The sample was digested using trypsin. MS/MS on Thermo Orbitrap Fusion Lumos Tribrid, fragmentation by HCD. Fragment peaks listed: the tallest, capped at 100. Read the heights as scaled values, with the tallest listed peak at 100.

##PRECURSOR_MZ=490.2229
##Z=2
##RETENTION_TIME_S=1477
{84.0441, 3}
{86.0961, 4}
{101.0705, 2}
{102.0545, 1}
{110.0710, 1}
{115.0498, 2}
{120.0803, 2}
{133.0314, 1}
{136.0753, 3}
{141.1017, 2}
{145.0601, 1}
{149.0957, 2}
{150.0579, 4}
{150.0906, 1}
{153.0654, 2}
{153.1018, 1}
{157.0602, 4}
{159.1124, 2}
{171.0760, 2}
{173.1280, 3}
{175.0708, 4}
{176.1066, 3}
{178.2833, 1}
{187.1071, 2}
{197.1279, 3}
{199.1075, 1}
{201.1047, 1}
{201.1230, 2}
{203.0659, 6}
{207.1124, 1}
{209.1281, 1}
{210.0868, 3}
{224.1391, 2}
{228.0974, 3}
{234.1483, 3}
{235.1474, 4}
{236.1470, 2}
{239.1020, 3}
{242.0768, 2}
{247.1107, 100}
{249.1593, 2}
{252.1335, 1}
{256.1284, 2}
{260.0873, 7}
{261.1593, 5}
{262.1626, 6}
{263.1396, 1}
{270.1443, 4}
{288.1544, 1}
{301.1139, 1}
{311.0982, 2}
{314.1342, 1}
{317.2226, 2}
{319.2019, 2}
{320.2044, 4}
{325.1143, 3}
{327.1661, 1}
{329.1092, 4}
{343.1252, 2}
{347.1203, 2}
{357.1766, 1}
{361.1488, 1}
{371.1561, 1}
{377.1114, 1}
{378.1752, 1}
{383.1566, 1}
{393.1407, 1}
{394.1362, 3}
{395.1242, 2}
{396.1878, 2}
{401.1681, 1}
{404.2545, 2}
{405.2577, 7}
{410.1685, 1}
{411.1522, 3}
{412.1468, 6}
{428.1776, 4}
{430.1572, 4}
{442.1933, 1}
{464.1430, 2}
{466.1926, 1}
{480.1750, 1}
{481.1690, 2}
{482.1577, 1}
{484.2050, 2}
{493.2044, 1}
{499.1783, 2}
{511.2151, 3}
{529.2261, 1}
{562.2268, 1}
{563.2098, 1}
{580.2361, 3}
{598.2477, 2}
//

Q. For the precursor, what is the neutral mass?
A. Applying (m/z − 1.00728) × 2 yields 978.431 Da.

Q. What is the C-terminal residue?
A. That is methionine (M).

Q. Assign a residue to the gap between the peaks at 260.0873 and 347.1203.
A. The spacing comes out at 87.0330. That corresponds to serine (S), residue mass 87.0320.

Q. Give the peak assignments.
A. 150.06 is y1, 247.11 is y2, 203.07 is b2, 260.09 is b3, 347.12 is b4, 242.08 is b3-H2O, 329.11 is b4-H2O, 430.16 is b5-H2O, 529.23 is b6-H2O, 175.07 is a2, 145.06 is int. GS, 159.11 is int. VS-CO, 173.13 is int. TV-CO, 187.11 is int. VS, 197.13 is int. VP, 201.12 is int. TV, 270.14 is int. STV-H2O, 288.15 is int. STV

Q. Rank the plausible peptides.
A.
1. SDGSTVSVPM | very strong, 98%

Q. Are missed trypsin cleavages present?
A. Zero.

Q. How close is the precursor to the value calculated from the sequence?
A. Since the calculated m/z is 490.2237, the error works out to -1.6 ppm.

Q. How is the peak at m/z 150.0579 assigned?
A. The signal at m/z 150.0579 corresponds to y1, namely the last residue (M), charge 1+.